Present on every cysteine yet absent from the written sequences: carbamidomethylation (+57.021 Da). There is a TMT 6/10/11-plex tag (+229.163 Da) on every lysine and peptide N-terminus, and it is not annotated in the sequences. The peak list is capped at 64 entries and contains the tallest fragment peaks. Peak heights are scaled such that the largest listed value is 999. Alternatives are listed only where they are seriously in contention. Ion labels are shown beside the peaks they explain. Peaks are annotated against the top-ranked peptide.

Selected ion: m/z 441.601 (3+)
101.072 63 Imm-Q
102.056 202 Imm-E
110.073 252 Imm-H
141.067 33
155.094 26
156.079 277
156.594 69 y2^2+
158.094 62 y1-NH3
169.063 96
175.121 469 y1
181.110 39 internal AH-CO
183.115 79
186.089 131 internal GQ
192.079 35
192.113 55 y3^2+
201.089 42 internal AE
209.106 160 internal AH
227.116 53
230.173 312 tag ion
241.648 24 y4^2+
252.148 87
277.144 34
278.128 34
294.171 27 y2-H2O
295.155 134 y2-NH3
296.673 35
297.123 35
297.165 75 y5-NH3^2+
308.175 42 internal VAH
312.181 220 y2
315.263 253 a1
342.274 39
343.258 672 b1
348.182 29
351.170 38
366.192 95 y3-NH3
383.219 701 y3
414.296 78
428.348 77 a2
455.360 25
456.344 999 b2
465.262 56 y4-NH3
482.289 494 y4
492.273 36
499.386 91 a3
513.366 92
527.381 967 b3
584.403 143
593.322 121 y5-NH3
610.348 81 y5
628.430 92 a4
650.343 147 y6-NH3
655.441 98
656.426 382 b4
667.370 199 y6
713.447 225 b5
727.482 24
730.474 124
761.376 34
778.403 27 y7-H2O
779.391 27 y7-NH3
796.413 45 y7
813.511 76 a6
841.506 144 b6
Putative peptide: ILAEGQVAHR
Estimated probability: 99%
Calculated mass: 1321.7669 Da
Matched intensity: 84%
Bond coverage: 9 of 9
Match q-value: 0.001
From protein: t-SNARE coiled-coil homology domain-containing protein (Dhaf_4211, B8FTX6)
Location: 62-71
Taxon: Desulfitobacterium hafniense
Measured neutral mass: 1321.781 Da
Residues the ladder does not order: none

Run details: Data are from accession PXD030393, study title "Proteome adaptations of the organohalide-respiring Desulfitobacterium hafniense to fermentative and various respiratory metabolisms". The sample under study is from Desulfitobacterium hafniense DCB-2. Conditions of this sample: strain: DCB-2; material: cells; extract: OFF-Gel peptide fraction; fraction: 10. Enzyme used for proteolysis: trypsin. Note that the data were acquired on Orbitrap Fusion Lumos with HCD fragmentation.